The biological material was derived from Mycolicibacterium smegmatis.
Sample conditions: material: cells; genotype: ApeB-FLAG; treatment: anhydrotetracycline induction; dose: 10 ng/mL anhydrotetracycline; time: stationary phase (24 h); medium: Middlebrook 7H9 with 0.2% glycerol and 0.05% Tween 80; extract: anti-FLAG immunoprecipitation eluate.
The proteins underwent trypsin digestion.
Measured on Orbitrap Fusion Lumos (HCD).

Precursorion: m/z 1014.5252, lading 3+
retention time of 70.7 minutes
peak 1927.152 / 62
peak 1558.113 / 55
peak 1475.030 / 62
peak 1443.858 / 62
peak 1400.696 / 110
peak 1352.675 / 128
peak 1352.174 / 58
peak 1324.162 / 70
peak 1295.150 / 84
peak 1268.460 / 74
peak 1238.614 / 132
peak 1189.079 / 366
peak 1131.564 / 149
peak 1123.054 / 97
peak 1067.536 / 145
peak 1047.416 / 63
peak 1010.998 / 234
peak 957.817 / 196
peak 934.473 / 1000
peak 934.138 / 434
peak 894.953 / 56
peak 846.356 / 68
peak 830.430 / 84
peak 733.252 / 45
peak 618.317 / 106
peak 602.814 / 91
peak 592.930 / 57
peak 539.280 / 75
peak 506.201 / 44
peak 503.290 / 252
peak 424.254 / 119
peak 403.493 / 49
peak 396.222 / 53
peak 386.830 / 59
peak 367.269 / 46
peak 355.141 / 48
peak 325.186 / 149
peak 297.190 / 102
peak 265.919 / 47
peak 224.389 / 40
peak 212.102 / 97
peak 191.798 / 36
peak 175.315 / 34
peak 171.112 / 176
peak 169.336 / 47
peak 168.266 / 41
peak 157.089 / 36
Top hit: AVAPGGLVDQITMEGGLLDRLTTDDGALSR
Confidence: very strong, 99%
Modifications: none | Molecular formula: C128H217N37O46S | Calculated monoisotopic mass: 3040.5499 Da | Mass error: +1.3 ppm | Bond coverage: 15 of 29 | Protein: Uncharacterized protein (MSMEG_5873, A0R4L2) | Protein's organism: Mycolicibacterium smegmatis | Precursor neutral mass: 3040.554 Da
Annotated peaks:
m/z 934.473: y27+++ iso1
m/z 934.138: y27+++
m/z 1189.079: y22++
m/z 503.290: y5+
m/z 1010.998: y19++
m/z 957.817: y28+++
m/z 171.112: b2+
m/z 325.186: internal VAPG
m/z 1131.564: y21++
m/z 1067.536: y20++
m/z 1238.614: y23++
m/z 1352.675: y26++ iso1
m/z 424.254: internal PGGLV
m/z 1400.696: y27++
m/z 618.317: y6+
m/z 212.102: internal PGG
m/z 1123.054: y21-NH3++
m/z 602.814: y11++
m/z 830.430: y16++
m/z 1295.150: y24++
m/z 539.280: internal PGGLVD
m/z 1352.174: y26++
m/z 894.953: y17++
m/z 396.222: b5+